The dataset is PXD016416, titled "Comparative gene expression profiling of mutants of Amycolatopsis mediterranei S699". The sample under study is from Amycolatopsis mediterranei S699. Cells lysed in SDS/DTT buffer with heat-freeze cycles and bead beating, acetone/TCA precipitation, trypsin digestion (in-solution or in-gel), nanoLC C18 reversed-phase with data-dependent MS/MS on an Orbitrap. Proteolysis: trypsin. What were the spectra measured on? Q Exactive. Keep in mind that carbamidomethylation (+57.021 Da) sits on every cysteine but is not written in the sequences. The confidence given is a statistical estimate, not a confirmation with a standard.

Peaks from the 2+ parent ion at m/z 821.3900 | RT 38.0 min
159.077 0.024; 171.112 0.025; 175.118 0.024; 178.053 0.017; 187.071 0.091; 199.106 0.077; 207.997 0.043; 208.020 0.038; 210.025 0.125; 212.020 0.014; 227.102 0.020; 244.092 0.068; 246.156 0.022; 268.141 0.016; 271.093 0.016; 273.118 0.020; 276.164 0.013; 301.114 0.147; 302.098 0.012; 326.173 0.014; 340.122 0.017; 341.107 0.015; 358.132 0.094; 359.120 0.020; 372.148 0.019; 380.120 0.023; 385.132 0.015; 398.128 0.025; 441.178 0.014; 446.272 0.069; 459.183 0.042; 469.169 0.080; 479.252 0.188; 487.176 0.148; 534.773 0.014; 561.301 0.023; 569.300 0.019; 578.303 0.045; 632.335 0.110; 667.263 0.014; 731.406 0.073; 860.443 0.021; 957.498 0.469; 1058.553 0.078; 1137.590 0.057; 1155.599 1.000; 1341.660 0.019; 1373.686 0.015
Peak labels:
ion	m/z
y1 +R	175.118
y2 +A	246.156
y4 +TV	446.272
y5 +D	561.301
y6 +A	632.335
y7 +V	731.406
y8 +E	860.443
y9 +P	957.498
y9²⁺	479.252
y10 +T	1058.553
y11 +P	1155.599
y11²⁺	578.303
y13 +GE	1341.660
b2 +DA	187.071
b3 +G	244.092
b4 +G	301.114
b5 +G	358.132
b6 +E	487.176
y11-H2O	1137.590
y11-H2O²⁺	569.300
b5-H2O	340.122
b6-H2O	469.169
b8-H2O	667.263
a2	159.077
a4	273.118
a6	459.183
int. VA	171.112
int. PT	199.106
int. EP	227.102
int. PEV	326.173
Best match: DAGGGEPTPEVADTVAR
Probability: 99%
Close rivals: none
Modifications: none; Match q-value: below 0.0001; Protein's organism: Amycolatopsis mediterranei; Stretches of unproven order: D1-A2, T14-V15